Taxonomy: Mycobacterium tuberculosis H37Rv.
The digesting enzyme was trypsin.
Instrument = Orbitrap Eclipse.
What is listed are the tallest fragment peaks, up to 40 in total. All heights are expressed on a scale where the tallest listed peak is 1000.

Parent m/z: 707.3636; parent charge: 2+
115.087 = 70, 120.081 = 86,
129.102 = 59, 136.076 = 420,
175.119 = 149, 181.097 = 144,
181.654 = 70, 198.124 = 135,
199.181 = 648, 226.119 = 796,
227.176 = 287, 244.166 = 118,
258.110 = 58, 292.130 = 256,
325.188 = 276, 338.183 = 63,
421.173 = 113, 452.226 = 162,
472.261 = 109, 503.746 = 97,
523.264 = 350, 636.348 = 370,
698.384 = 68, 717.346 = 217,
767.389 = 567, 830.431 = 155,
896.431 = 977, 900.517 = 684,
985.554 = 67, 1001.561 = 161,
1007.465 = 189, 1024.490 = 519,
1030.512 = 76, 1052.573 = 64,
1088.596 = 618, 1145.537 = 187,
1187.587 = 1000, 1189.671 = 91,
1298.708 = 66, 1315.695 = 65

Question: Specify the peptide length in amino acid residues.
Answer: Residues: 11.

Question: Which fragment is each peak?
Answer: y1 at 175.119, y2 at 338.183, y3 at 452.226, y4 at 523.264, y5 at 636.348, y6 at 767.389, y7 at 896.431, y8 at 1024.490, b2 at 227.176, y8-NH3 at 1007.465, y8-H2O++ at 503.746, a2 at 199.181, QE internal at 258.110, YQ internal at 292.130, YQE internal at 421.173, Y immonium at 136.076

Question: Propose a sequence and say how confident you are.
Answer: {"LIYQEMLANYR": "very strong, 99%"}

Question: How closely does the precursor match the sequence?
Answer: Taking 707.3634 as the calculated m/z, the error equals +0.3 ppm.

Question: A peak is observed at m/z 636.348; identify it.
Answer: What appears at m/z 636.348 is y5, namely the last 5 residues (LANYR), charge 1+.

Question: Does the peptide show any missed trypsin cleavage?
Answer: No.

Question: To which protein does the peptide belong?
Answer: Uncharacterized protein Rv1836c (Rv1836c, P9WLQ9), residues 581 to 591.